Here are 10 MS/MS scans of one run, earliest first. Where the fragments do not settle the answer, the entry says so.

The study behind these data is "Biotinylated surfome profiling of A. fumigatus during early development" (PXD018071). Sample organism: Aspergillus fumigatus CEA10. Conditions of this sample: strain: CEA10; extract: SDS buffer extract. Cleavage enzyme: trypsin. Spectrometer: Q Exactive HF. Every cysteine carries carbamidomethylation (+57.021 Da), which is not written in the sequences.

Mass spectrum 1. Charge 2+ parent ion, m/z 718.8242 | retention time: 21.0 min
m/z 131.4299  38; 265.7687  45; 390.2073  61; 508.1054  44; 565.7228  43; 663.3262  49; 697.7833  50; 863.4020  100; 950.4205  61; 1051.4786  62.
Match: AGEQTSAESWGTGR [90%]
Bond coverage: 5 of 13
Peak identities: y4 (390.2073), y6 (663.3262), y8 (863.4020), y9 (950.4205), y10 (1051.4786)

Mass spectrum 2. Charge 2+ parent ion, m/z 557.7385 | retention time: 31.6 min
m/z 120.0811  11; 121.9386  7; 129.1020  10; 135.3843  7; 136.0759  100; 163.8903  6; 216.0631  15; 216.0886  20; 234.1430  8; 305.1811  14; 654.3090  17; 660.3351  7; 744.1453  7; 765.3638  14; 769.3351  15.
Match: (-17.03)-QAYDGYEASK [90%]
Bond coverage: 4 of 9
Peak identities: y1-H2O (129.1020), imm. Y (136.0759), y2 (234.1430), y3 (305.1811), y6 (654.3090), y7 (769.3351)

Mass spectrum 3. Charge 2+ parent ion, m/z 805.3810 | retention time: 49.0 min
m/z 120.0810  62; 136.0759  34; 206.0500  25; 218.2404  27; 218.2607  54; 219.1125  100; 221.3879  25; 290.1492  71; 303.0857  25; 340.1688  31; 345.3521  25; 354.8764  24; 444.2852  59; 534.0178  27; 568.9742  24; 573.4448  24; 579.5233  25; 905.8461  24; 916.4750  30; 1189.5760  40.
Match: FAAMTGDGVNDSPSLK [90%]
Bond coverage: 5 of 15
Peak identities: imm. F (120.0810), b2 (219.1125), b3 (290.1492), y4 (444.2852), y9 (916.4750), y12 (1189.5760)

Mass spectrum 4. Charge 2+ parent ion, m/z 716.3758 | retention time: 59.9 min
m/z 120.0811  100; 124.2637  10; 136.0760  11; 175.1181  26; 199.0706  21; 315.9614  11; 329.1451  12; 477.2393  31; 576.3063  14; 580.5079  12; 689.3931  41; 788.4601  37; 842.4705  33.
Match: SDVNDIVLVGGSTR [90%]
Bond coverage: 5 of 13
Peak identities: y1 (175.1181), internal DVN (329.1451), y5 (477.2393), y6 (576.3063), y7 (689.3931), y8 (788.4601)

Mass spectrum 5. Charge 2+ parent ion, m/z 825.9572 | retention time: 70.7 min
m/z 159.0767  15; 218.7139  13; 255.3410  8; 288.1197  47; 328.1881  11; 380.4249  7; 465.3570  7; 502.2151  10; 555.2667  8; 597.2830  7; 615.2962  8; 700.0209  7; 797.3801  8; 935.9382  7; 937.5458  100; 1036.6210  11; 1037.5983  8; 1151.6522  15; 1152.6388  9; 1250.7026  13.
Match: TGEIVDVPVGPELLGR [90%]
Bond coverage: 6 of 15
Peak identities: b2 (159.0767), b3 (288.1197), internal IVD (328.1881), b6-H2O (597.2830), b6 (615.2962), y9 (937.5458), y10 (1036.6210), y11 (1151.6522), y12 (1250.7026)

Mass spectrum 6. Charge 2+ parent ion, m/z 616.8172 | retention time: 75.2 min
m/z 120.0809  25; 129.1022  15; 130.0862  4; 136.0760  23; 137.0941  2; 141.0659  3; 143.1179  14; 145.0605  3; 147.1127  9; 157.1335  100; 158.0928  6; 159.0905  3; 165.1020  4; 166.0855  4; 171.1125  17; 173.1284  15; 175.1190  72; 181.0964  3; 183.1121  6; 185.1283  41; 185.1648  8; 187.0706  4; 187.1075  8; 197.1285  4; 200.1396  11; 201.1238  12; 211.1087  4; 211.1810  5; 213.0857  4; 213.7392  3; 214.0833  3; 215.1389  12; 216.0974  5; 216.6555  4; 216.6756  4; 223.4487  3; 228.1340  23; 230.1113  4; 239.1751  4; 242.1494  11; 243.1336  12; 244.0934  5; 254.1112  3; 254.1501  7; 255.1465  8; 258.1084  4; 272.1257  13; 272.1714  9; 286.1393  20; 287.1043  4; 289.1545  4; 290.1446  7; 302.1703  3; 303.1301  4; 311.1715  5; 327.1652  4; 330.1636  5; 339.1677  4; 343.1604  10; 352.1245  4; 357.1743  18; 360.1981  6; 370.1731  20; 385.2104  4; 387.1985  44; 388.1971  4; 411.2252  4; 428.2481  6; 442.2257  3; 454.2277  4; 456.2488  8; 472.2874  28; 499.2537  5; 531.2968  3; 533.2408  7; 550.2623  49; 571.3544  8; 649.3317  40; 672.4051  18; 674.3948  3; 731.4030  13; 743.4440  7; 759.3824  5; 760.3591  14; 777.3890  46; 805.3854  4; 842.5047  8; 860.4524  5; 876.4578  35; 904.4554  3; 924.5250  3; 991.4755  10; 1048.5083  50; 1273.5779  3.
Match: ALGDVQVYPDR [99%]
Bond coverage: 9 of 10
Peak identities: imm. Y (136.0760), internal LG-CO (143.1179), a2 (157.1335), y1-NH3 (158.0928), internal LG (171.1125), y1 (175.1190), b2 (185.1283), internal VQ-CO (200.1396), internal PD (213.0857), internal VQ (228.1340), b3 (242.1494), internal GDV (272.1257), internal LGD (286.1393), y2 (290.1446), b4-H2O (339.1677), internal DVQ (343.1604), b4 (357.1743), y3-NH3 (370.1731), internal LGDV (385.2104), y3 (387.1985), a5 (428.2481), b5 (456.2488), y4-NH3 (533.2408), y4 (550.2623), y5 (649.3317), y6-H2O (759.3824), y6-NH3 (760.3591), y6 (777.3890), y7 (876.4578), y8 (991.4755), y9 (1048.5083)

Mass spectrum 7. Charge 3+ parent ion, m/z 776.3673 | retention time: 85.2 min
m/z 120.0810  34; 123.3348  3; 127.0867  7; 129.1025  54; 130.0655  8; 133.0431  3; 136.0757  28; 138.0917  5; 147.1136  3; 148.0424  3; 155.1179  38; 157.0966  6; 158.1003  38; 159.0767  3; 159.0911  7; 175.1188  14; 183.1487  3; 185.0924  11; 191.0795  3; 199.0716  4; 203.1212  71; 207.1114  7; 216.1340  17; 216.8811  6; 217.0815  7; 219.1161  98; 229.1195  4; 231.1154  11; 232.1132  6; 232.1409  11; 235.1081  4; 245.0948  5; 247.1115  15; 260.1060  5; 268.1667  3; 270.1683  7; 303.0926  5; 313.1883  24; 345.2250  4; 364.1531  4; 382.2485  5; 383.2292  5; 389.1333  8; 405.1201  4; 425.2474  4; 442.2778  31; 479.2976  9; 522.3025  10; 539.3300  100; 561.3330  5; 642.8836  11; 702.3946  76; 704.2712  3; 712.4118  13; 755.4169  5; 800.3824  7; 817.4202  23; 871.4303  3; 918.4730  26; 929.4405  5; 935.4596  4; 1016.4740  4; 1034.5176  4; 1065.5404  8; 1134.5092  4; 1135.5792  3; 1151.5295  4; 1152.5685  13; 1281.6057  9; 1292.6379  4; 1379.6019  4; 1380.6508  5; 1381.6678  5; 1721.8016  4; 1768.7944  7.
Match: M(+15.99)VPSKPMCVESFTDYPPLGR [90%]; or MVPSKPM(+15.99)CVESFTDYPPLGR [5%]
Bond coverage: 13 of 19
Peak identities, assuming the first: imm. F (120.0810), imm. C(cam) (133.0431), imm. Y (136.0757), internal PS-CO (157.0966), y1 (175.1188), internal PS (185.0924), internal ES-H2O (199.0716), internal SF-CO (207.1114), internal SK (216.1340), internal ES (217.0815), a2 (219.1161), internal VE (229.1195), internal CV-CO (232.1132), y2 (232.1409), internal SF (235.1081), b2 (247.1115), internal CV (260.1060), internal PLG (268.1667), y5++ (270.1683), internal PSK (313.1883), y3 (345.2250), internal ESF (364.1531), internal PMC (389.1333), y4-NH3 (425.2474), y4 (442.2778), y5-NH3 (522.3025), y5 (539.3300), y6 (702.3946), internal PMCVES (704.2712), y7 (817.4202), y8 (918.4730), y9 (1065.5404), y10 (1152.5685), y11 (1281.6057), y15 (1768.7944)

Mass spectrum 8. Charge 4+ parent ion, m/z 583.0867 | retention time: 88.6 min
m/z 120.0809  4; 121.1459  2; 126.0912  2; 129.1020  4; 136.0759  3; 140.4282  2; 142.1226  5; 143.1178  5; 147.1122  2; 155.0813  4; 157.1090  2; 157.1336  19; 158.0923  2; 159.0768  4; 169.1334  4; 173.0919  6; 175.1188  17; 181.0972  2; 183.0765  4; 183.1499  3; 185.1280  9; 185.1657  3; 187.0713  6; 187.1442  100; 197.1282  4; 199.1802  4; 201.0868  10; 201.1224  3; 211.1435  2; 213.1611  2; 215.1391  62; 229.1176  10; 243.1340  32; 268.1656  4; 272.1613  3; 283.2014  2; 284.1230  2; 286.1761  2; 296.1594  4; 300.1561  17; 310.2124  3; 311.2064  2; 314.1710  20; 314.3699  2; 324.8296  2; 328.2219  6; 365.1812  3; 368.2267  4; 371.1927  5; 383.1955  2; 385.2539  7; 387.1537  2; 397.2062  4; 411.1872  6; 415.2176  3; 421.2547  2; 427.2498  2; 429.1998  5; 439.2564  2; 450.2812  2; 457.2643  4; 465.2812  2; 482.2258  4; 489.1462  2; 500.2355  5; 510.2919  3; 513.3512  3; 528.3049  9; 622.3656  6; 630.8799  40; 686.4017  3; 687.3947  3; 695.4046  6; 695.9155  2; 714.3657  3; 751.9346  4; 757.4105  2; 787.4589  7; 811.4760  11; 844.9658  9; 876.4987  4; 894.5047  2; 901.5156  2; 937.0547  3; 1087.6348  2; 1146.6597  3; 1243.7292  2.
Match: TLIEAIDAIEPPVRPSNKPLR [75%]; or TLLEAIDAIEPPVRPSNKPLR [20%]
Peak identities, assuming the first: y1-H2O (157.1090), internal AI-CO (157.1336), y1-NH3 (158.0923), internal DA-CO (159.0768), internal EA-CO (173.0919), y1 (175.1188), internal EA-H2O (183.0765), internal PL-CO (183.1499), internal AI (185.1280), internal DA (187.0713), a2 (187.1442), b2-H2O (197.1282), internal EA (201.0868), internal ID-CO (201.1224), internal PL (211.1435), b2 (215.1391), internal ID (229.1176), internal IE (243.1340), internal IEA-H2O (296.1594), internal AID (300.1561), b3-H2O (310.2124), internal IEA (314.1710), b3 (328.2219), y3-NH3 (368.2267), internal AIDA (371.1927), y3 (385.2539), internal EAID (429.1998), b4-H2O (439.2564), internal PPVR (450.2812), b4 (457.2643), b5-H2O (510.2919), y4 (513.3512), b5 (528.3049), y11-NH3++ (622.3656), y11++ (630.8799), y12-H2O++ (686.4017), y12++ (695.4046), y13++ (751.9346), y14++ (787.4589), y7 (811.4760), y15++ (844.9658), y16++ (901.5156), y10-NH3 (1146.6597), y11-NH3 (1243.7292)

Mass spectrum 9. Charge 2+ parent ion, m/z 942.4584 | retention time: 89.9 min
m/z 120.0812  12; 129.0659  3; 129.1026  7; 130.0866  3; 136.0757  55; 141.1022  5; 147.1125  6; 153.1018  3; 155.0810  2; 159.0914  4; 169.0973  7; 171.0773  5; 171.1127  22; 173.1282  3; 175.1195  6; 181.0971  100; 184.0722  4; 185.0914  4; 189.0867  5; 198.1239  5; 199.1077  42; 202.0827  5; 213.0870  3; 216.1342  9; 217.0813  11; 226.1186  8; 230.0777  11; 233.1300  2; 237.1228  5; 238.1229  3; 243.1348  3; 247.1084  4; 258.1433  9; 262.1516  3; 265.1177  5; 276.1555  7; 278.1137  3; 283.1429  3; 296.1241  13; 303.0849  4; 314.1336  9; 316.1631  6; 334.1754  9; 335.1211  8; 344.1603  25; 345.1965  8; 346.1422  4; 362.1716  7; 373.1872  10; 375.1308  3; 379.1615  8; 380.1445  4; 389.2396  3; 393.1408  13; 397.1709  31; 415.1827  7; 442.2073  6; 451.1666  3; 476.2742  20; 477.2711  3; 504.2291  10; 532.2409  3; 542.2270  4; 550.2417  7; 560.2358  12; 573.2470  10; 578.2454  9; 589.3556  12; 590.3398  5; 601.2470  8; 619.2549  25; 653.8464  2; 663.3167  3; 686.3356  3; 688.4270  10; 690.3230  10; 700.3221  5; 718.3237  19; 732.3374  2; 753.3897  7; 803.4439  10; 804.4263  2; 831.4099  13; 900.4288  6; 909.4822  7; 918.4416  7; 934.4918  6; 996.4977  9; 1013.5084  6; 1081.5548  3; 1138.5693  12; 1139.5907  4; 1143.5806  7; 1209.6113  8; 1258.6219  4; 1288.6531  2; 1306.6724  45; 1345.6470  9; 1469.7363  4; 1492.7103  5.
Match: TDPTYPAGFMDVISIEK [99%]
Bond coverage: 15 of 16
Peak identities: imm. F (120.0812), y1-H2O (129.1026), y1-NH3 (130.0866), imm. Y (136.0757), y1 (147.1125), a2 (189.0867), b2 (217.0813), internal PAG (226.1186), y2-H2O (258.1433), y2 (276.1555), b3-H2O (296.1241), b3 (314.1336), internal PTY-H2O (344.1603), internal MDV (346.1422), internal PTY (362.1716), internal PAGF (373.1872), y3 (389.2396), b4-H2O (397.1709), b4 (415.1827), internal GFMD (451.1666), y4 (476.2742), internal PAGFM (504.2291), b5-H2O (560.2358), b5 (578.2454), y5 (589.3556), internal PAGFMD (619.2549), y12++ (653.8464), y6 (688.4270), y7 (803.4439), y8 (934.4918), y9 (1081.5548), y10 (1138.5693), y11 (1209.6113), y12-H2O (1288.6531), y12 (1306.6724), y13 (1469.7363)
Looks chimeric with: NDYFSDFSGVYSQISR [z=2] - y1 (175.1195), b2 (230.0777), y2 (262.1516), b3 (393.1408), y6 (753.3897), y8 (909.4822), y10 (1143.5806), y12 (1345.6470), y13 (1492.7103)

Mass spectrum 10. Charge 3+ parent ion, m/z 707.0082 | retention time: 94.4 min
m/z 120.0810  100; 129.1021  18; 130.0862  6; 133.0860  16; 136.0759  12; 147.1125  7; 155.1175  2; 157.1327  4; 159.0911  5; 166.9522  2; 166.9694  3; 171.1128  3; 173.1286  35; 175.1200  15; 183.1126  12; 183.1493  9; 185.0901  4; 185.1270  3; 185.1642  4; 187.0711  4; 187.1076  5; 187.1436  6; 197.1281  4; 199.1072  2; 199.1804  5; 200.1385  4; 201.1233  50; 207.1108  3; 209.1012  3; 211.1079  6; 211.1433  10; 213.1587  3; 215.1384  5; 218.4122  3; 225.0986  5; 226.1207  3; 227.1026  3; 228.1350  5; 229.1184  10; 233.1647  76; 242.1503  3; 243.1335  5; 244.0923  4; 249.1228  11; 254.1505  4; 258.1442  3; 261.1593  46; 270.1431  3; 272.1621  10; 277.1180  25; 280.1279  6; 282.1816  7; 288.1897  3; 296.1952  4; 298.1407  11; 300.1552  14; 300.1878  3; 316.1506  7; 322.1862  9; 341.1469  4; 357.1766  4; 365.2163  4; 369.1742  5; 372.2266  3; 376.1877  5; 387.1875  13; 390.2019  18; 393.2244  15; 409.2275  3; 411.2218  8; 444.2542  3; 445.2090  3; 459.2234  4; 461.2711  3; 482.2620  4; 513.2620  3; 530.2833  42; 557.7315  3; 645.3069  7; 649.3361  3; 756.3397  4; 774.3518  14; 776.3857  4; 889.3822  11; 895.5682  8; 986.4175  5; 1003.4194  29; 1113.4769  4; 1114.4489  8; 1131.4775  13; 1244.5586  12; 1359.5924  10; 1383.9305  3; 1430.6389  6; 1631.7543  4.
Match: IFEVSLADLQNDEDHAFR [99%]
Bond coverage: 14 of 17
Peak identities: imm. F (120.0810), internal LA-CO (157.1327), internal SL-CO (173.1286), y1 (175.1200), internal SL-H2O (183.1126), internal LA (185.1270), internal AD (187.0711), internal VS (187.1076), internal SL (201.1233), internal HA (209.1012), internal EV-H2O (211.1079), internal EV (229.1184), a2 (233.1647), internal LQ (242.1503), internal FE-CO (249.1228), internal SLA-H2O (254.1505), b2 (261.1593), internal SLA (272.1621), internal FE (277.1180), internal EVS-H2O (298.1407), internal LAD (300.1552), internal EVS (316.1506), y2 (322.1862), internal DLQ (357.1766), internal FEV (376.1877), internal SLAD (387.1875), b3 (390.2019), y3 (393.2244), y4-NH3 (513.2620), y4 (530.2833), y9-NH3++ (557.7315), y5 (645.3069), y6-H2O (756.3397), y6 (774.3518), y7 (889.3822), y8 (1003.4194), y9-H2O (1113.4769), y9-NH3 (1114.4489), y9 (1131.4775), y10 (1244.5586), y11 (1359.5924), y12 (1430.6389)